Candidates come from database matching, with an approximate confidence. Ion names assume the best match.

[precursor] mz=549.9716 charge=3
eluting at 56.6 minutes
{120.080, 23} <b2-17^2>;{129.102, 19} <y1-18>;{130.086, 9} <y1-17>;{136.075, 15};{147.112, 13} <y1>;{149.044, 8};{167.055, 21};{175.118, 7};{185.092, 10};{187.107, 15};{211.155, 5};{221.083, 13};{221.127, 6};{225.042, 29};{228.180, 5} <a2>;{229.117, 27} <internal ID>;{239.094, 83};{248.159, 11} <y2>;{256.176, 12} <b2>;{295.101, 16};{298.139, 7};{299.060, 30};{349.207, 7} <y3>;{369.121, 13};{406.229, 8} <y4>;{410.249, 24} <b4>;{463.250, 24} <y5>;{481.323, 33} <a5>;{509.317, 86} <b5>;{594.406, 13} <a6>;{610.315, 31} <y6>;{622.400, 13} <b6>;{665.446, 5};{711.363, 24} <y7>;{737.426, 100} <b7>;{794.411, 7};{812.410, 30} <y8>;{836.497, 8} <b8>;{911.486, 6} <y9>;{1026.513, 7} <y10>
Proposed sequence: RVPGVIDVTTFGGTTK
Conf.: secure
Modifications: none | Calculated mass: 1646.8992 Da | Mass error: -3.8 ppm | Backbone bonds with an ion: 13 of 15 | Precursor neutral mass: 1646.893 Da | Residues the ladder does not order: R1-V2, P3-G4

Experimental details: The origin of the sample is Nitrospira moscoviensis. Conditions of this sample: run type: fraction series; strain: M-1; genome: NZ_CP011801.1; material: cells; medium: NOB mineral salts medium with nitrite; setting: membrane bioreactor, steady state; extract: soluble protein fraction, high pH reversed-phase fractionated; fraction: high pH fraction 6. Digestion protease: trypsin. The experiment used Q Exactive as its mass spectrometer.